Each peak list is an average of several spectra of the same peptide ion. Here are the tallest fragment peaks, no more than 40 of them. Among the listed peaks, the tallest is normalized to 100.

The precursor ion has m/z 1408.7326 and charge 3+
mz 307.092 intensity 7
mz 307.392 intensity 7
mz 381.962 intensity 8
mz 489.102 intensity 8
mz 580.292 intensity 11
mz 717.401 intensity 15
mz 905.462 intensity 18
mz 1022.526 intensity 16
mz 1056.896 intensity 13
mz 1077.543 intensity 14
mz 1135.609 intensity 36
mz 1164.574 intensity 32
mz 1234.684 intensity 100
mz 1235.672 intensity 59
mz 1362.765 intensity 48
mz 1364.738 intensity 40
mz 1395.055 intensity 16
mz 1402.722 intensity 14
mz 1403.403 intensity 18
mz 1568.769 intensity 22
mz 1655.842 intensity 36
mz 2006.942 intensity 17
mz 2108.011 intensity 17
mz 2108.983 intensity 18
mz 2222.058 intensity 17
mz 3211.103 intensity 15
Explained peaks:
| m/z | ion |
|---|---|
| 717.401 | y6 |
| 905.462 | y8 |
| 1022.526 | b10 |
| 1077.543 | y10 |
| 1135.609 | b11 |
| 1164.574 | y11 |
| 1234.684 | b12 |
| 1235.672 | b12 isotope |
| 1362.765 | b13 |
| 1364.738 | y13 |
| 1402.722 | parent-H2O 3+ |
| 1568.769 | y15 |
| 1655.842 | y16 |
| 2006.942 | y19 |
| 2108.011 | y20 |
| 2108.983 | y20 isotope |
Plausible peptides:
#1 Q[-17.0265]VTLRESGPALVKPTQTLTLTCTFSGFSLSTAGMSVGWIR (0.90)
Formula: C188H303N49O57S2
Explained intensity: 81%
Backbone bonds with an ion: 13 of 39
Order not fixed by the main ion series: Q1-A10, P14-L20, C22-F24, G26-F27, S28-L29, T31-A32, G33-M34, S35-R40

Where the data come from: The fragmentation method was HCD.